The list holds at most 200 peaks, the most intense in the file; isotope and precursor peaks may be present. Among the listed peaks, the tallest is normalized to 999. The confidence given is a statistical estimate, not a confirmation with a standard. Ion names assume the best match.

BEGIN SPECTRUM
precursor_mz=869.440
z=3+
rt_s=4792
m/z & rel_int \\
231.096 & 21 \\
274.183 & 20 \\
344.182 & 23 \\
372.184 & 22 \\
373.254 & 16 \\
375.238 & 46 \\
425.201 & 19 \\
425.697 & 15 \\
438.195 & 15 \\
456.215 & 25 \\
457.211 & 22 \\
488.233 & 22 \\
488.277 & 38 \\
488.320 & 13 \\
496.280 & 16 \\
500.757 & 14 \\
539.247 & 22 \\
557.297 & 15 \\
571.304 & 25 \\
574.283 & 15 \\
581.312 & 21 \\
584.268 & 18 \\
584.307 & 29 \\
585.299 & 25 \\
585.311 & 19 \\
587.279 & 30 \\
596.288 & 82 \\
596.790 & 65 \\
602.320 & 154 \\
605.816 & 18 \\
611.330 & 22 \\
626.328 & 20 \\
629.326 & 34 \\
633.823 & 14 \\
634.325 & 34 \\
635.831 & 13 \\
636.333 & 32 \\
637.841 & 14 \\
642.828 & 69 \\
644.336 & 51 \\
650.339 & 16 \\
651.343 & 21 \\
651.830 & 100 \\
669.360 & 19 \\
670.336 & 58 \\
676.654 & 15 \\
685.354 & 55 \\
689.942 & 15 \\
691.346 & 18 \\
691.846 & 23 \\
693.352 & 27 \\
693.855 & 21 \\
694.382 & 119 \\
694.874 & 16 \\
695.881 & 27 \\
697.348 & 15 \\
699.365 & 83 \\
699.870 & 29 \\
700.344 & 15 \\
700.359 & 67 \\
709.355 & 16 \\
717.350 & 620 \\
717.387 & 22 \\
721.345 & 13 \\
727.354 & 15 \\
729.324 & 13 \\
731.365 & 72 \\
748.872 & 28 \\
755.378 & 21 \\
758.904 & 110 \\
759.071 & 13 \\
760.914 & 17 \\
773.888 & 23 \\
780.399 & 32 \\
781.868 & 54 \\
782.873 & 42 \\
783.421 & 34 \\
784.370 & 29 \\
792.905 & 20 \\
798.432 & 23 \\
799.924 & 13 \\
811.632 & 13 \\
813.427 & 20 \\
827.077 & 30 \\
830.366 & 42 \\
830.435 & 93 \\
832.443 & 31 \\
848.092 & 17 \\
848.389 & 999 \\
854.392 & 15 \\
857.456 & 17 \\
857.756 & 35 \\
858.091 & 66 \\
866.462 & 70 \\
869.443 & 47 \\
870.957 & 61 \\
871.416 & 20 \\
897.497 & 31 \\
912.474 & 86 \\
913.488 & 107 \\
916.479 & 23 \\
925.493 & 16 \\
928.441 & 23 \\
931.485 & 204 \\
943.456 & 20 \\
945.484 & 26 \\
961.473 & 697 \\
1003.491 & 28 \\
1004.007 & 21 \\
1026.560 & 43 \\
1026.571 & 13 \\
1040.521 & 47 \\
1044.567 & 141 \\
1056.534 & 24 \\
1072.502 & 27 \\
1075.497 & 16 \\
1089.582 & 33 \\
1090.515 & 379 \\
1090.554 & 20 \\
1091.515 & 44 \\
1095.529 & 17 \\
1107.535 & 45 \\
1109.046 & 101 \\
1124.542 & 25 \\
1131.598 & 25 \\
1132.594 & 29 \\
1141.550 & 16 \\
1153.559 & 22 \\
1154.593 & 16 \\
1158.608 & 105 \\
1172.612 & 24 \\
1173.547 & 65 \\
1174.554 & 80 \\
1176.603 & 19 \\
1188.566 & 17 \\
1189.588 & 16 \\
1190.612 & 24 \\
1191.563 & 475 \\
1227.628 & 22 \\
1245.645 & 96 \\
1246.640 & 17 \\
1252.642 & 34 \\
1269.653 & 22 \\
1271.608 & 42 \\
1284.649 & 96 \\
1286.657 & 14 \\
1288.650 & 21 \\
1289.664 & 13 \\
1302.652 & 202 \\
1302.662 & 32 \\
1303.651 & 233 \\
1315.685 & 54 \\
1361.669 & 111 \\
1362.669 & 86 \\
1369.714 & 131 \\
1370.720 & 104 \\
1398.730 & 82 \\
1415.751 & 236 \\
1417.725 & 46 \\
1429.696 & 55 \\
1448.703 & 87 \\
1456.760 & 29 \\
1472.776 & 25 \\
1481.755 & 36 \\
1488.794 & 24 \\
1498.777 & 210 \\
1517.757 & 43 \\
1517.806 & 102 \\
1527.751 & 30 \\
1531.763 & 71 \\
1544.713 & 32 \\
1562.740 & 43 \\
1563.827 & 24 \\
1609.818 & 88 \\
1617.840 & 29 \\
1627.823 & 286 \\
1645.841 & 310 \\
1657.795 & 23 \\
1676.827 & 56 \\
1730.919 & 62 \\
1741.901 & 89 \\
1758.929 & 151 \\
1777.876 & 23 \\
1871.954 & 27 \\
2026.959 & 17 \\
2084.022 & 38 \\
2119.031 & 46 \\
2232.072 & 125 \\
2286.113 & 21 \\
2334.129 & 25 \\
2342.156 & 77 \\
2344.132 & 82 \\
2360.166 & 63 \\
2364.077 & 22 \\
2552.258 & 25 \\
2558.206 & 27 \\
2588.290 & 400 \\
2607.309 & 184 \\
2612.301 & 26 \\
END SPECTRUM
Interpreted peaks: internal TE = 231.096 | y2 = 274.183 | internal LTE = 344.182 | internal LNSG = 372.184 | y3 = 373.254 | b3 = 375.238 | y4 = 488.277 | y5-H2O = 584.307 | y5-NH3 = 585.299 | y5-H2O iso1 = 585.311 | y10-H2O++ = 587.279 | y10++ = 596.288 | y10++ iso1 = 596.790 | y5 = 602.320 | b6-H2O = 626.328 | b13-H2O++ = 642.828 | b6 = 644.336 | b13++ = 651.830 | b14-H2O++ = 699.365 | b14-H2O++ iso1 = 699.870 | y6 = 717.350 | b7 = 731.365 | b15++ = 758.904 | y14++ = 781.868 | b8 = 830.435 | y7 = 848.389 | parent+++ = 869.443 | b9 = 931.485 | y8-H2O = 943.456 | b18++ = 945.484 | y8 = 961.473 | b10-H2O = 1026.560 | b10 = 1044.567 | y9-H2O = 1072.502 | y9 = 1090.515 | y9 iso1 = 1091.515 | y21-H2O++ = 1107.535 | b11 = 1158.608 | y10-H2O = 1173.547 | y10-H2O iso1 = 1174.554 | y10 = 1191.563 | b12-H2O = 1227.628 | b12 = 1245.645 | b12 iso1 = 1246.640 | b13-H2O = 1284.649 | b13 = 1302.662 | parent++ = 1303.651 | y12 = 1361.669 | y12 iso1 = 1362.669 | b14-NH3 = 1398.730 | b14 = 1415.751 | y13 = 1448.703 | b15-H2O = 1498.777 | y14 = 1562.740 | a16 = 1617.840 | b16-H2O = 1627.823 | b16 = 1645.841 | a17 = 1730.919 | b17-NH3 = 1741.901 | b17 = 1758.929 | b18-H2O = 1871.954 | b20 = 2119.031 | y21 = 2232.072 | y22-H2O = 2342.156 | y22 = 2360.166
ID: FVKPGDSVTLNSGLTEIMDNDVVR
P(correct): 0.99
Modified residues: none | Calculated mass: 2605.3058 Da | Bond coverage: 19 of 23 | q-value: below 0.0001 | Precursor neutral mass: 2605.298 Da | Residues the ladder does not order: F1-V2, P4-D6, V23-R24

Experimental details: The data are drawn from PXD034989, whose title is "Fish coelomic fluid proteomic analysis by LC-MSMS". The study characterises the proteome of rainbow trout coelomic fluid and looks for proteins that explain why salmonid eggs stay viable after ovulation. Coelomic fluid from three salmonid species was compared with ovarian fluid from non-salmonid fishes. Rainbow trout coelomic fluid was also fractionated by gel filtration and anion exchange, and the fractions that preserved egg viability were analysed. Peptides were generated by digestion with trypsin. Measurements were performed with timsTOF Pro as the instrument.